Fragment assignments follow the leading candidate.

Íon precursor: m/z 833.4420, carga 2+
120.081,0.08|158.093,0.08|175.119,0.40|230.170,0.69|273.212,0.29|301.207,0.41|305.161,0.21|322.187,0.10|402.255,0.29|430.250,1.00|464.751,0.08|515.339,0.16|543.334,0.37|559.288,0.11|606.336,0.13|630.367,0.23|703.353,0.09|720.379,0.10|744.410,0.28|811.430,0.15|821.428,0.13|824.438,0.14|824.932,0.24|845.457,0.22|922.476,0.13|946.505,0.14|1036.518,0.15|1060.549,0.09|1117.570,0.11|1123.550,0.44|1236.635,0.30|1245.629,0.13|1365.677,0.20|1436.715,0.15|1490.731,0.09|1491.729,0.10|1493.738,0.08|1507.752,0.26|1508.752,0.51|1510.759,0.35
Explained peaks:
* 175.119 = y1 +R
* 322.187 = y2 +F
* 606.336 = y5 +GQV
* 720.379 = y6 +N
* 821.428 = y7 +T
* 922.476 = y8 +T
* 1036.518 = y9 +N
* 1123.550 = y10 +S
* 1236.635 = y11 +I
* 1365.677 = y12 +E
* 301.207 = b1 +[+229.1629]-A
* 430.250 = b2 +E
* 543.334 = b3 +I
* 630.367 = b4 +S
* 744.410 = b5 +N
* 845.457 = b6 +T
* 946.505 = b7 +T
* 1060.549 = b8 +N
* 1117.570 = b9 +G
* 1245.629 = b10 +Q
* 158.093 = y1-NH3
* 305.161 = y2-NH3
* 703.353 = y6-NH3
* 273.212 = a1
* 402.255 = a2
* 515.339 = a3
* 824.438 = precursor-H2O^2+
* 824.932 = precursor-NH3^2+
* 120.081 = imm(F)
* 230.170 = tag ion
Peptide matches:
1. [+229.1629]-AEISNTTNGQVFR, near certain, 99%
Modifications: a TMT 6/10/11-plex tag on the N-terminus
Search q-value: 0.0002
Species: Drosophila melanogaster
Measured neutral mass: 1664.869 Da
Stretches of unproven order: none

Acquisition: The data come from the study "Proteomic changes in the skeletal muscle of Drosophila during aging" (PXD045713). The sample comes from Drosophila melanogaster. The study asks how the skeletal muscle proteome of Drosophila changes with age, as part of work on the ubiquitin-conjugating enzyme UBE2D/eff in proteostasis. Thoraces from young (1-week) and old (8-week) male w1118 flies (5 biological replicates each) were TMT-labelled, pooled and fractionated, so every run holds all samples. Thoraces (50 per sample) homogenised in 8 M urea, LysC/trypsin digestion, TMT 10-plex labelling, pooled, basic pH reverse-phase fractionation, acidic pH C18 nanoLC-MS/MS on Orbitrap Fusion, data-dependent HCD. Experimental condition: run type: fraction series; strain: w1118; material: thorax (skeletal muscle), male; mixed conditions: age 1 week and 8 weeks; fraction: 12. Enzymatic digestion was performed using trypsin. Run on Orbitrap Fusion, fragmented with HCD.